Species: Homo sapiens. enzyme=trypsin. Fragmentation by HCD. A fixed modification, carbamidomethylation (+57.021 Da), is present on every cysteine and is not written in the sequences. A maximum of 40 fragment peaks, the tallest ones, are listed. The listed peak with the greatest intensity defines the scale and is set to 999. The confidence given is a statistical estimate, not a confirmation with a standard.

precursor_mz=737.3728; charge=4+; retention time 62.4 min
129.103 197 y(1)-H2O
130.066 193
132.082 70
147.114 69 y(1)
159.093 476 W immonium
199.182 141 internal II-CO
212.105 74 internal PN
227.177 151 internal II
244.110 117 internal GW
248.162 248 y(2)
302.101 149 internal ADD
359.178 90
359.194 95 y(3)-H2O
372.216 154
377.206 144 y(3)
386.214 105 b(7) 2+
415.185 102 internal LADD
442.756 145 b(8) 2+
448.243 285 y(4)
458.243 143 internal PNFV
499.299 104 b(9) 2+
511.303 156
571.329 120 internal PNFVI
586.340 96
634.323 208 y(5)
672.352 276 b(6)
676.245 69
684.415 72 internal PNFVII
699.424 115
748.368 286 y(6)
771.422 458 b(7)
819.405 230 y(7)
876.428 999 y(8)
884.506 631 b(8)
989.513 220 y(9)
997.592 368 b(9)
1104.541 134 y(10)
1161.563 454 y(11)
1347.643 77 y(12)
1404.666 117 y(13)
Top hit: GQKPNFVIILADDMGWGDLGANWAETK
ID confidence: near certain
Modifications: none
Formula: C133H200N34O40S
Calculated monoisotopic mass: 2945.4382 Da
Protein match: Arylsulfatase G (ARSG, Q96EG1)
Observed mass: 2945.462 Da
Stretches of unproven order: G1-F6, L10-M14